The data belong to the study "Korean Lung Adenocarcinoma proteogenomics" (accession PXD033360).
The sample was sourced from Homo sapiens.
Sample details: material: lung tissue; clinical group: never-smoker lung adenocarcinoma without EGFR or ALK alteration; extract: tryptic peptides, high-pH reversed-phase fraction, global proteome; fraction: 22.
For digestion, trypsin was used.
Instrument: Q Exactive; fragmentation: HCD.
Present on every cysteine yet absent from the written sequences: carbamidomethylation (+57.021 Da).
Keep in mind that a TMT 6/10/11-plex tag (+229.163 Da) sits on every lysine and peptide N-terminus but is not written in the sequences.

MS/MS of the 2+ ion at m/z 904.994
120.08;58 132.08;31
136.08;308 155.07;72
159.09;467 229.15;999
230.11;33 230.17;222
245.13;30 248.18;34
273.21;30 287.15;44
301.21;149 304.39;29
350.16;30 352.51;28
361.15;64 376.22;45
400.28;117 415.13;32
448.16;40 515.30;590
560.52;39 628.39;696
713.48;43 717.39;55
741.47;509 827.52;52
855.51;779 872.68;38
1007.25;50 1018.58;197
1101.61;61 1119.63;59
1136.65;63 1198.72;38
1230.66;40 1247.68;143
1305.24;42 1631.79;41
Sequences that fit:
1. AVDLLNYTQWFPI (99%)
Mods: only the fixed ones; Calculated monoisotopic mass: 1807.9712 Da; Explained intensity: 88%; Backbone bonds with an ion: 11 of 12; From protein: Tight junction protein 2 (TJP2, Q9UDY2); Location: 797-809; Observed mass: 1807.973 Da
Peak assignments: 120.08 = imm(F); 136.08 = imm(Y); 159.09 = imm(W); 229.15 = y2; 230.11 = internal TQ; 230.17 = intact tag; 245.13 = internal FP; 273.21 = a1; 301.21 = b1; 376.22 = y3; 400.28 = b2; 515.30 = b3; 628.39 = b4; 713.48 = a5; 741.47 = b5; 827.52 = a6; 855.51 = b6; 1018.58 = b7; 1101.61 = b8-H2O; 1119.63 = b8; 1230.66 = b9-NH3; 1247.68 = b9